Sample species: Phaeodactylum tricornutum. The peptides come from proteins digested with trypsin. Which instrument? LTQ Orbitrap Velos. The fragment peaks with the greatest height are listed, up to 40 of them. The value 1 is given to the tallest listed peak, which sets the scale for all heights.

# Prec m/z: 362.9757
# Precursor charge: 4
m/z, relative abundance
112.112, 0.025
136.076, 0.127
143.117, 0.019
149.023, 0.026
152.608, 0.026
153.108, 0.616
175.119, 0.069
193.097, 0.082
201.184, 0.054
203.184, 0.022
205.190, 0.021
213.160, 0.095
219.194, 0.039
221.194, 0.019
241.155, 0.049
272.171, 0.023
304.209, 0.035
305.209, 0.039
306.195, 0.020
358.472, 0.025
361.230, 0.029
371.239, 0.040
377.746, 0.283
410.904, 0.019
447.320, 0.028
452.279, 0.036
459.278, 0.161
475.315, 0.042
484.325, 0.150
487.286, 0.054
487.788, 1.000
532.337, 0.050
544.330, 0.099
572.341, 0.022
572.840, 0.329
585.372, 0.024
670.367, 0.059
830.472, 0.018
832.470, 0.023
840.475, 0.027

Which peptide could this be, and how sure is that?
- (+304.21)-GLGYFK(+304.21)R, probability 0.99

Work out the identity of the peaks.
y5++ = 487.788, y3++ = 377.746, y4++ = 459.278, imm. Y = 136.076, y6++ = 544.330, y1 = 175.119, b3 = 532.337, b2 = 475.315, whole tag = 305.209, y2++ = 304.209, a2 = 447.320, precursor-H2O++++ = 358.472

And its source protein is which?
ATP synthase subunit a, chloroplastic (atpI, A0A6B9XQW9), residues 155 to 161.

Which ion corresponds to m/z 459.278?
m/z: 459.278 | Ion: y4++ | Description: the last 4 residues (YFKR), charge 2+

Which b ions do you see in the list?
b2 and b3.